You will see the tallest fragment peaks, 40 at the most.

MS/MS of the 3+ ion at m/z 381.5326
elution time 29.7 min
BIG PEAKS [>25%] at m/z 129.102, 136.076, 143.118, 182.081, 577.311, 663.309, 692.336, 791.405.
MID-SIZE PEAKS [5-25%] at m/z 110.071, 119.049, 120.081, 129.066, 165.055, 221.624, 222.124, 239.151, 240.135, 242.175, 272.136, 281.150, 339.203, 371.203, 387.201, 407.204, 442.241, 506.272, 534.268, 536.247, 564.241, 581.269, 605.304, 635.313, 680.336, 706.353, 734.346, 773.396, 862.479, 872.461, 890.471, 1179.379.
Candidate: AVRDYEKVY
Probability correct: 99%
Modified residues: none
Mass error: -0.7 ppm
Bond coverage: 5 of 8
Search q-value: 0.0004
Observed mass: 1141.576 Da
Explained peaks: 182.081 [y1], 281.150 [y2], 442.241 [b4], 221.624 [b4(2+)], 605.304 [b5], 734.346 [b6], 143.118 [a2], 577.311 [a5], 706.353 [a6], 371.203 [internal-VRD], 534.268 [internal-VRDY], 564.241 [internal-RDYE], 136.076 [immonium Y]

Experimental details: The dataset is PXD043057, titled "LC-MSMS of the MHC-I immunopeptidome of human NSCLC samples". The biological source of the sample is Homo sapiens. Recorded for this sample: material: lung tumor tissue; clinical group: non-small cell lung carcinoma; extract: MHC class I immunoprecipitation (W6/32), eluted peptides. Measurement was carried out with no protease digestion. Mass spectrometer used: orbitrap.